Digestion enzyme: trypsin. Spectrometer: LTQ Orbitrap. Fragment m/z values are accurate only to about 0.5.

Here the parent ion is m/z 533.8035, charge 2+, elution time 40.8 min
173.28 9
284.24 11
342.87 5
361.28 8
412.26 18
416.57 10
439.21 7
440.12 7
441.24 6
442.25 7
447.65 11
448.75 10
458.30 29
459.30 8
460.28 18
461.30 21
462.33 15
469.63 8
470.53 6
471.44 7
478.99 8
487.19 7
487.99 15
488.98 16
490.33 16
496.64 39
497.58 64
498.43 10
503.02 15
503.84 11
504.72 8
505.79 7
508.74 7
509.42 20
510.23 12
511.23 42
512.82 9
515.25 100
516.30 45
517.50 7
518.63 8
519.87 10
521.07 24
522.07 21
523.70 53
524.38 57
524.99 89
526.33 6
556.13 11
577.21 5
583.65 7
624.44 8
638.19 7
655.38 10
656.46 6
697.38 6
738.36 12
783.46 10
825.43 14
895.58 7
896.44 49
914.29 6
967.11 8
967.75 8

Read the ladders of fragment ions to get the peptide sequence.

The precursor sits at m/z 533.8035 with charge 2+, so the neutral mass is 1065.592 Da.

Reading the y ions from the C-terminus, with water plus a proton (19.018) as the start:
y2 284.24: +265.22 = a gap consistent with H + K/Q
y3 412.26: +128.02 = K/Q
y4 511.23: +98.97 = V
y5 624.44: +113.21 = L/I
y6 738.36: +113.92 = N
y7 825.43: +87.07 = S
y8 896.44: +71.01 = A
From the end of the y ladder to the whole peptide (MH+): 170.16 = a gap consistent with A + V, or G + L/I

Here is the b series, read from the N-terminus and starting from a proton (1.007):
b ion 556.13: +555.12 = a gap, not read here
b ion 655.38: +99.25 = V
b ion 783.46: +128.08 = K/Q
b ion 914.29: +130.83 = M
Delta mass, final b ion to full peptide (MH+ minus water): 134.30 = a gap, not read here

Reading, N- to C-terminus: (170.16 Da)ASNLV(K/Q)M(134.30 Da) (unresolved stretches are given as masses). Mass does not tell L from I, so L stands for either.

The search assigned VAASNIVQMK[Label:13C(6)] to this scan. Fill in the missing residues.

Gap 170.16 -> VA (170.106)
Gap 134.30 -> K[Label:13C(6)] (134.115)
Calculated mass 1065.595 Da; observed 1065.592 Da.

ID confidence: high
Peak assignments: 524.99 parent-H2O++, 896.44 y8, 511.23 y4, 412.26 y3, 825.43 y7, 738.36 y6, 556.13 b6, 284.24 y2, 783.46 b8, 655.38 b7, 624.44 y5, 914.29 b9